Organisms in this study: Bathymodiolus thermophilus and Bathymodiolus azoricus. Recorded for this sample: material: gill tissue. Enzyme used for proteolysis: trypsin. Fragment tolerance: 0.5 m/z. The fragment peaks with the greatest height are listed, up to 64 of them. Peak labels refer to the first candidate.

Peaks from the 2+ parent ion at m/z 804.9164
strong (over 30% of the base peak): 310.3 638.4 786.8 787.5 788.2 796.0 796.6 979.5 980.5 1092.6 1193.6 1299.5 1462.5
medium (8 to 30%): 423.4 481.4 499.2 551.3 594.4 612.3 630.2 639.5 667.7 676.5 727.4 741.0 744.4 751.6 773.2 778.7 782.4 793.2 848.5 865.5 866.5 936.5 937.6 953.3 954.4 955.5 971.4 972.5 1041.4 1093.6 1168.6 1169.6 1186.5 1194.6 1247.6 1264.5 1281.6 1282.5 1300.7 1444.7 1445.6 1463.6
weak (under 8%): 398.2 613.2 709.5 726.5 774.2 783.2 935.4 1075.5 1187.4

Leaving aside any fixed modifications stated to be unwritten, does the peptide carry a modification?
No, nothing to report.

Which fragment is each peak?
310.3	y2
398.2	b5-18
423.4	y3
499.2	b6-18
551.3	y4
612.3	b7-18
613.2	b7-18 isotope
630.2	b7
638.4	y5
639.5	y5 isotope
676.5	y12^2
726.5	b8-18
727.4	b8-17
741.0	y13^2
744.4	b8
751.6	y6
796.0	prec-18^2
848.5	y7-17
865.5	y7
866.5	y7 isotope
954.4	b10-17
955.5	b10-17 isotope
971.4	b10
972.5	b10 isotope
979.5	y8
980.5	y8 isotope
1041.4	b11-17
1075.5	y9-17
1092.6	y9
1093.6	y9 isotope
1168.6	b12-18
1186.5	b12
1187.4	b12 isotope
1193.6	y10
1194.6	y10 isotope
1281.6	b13-18
1282.5	b13-17
1299.5	b13
1300.7	b13 isotope
1444.7	b14-18
1462.5	b14
1463.6	b14 isotope

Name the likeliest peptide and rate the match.
1. AGEGTTLNNISQIYK - 99%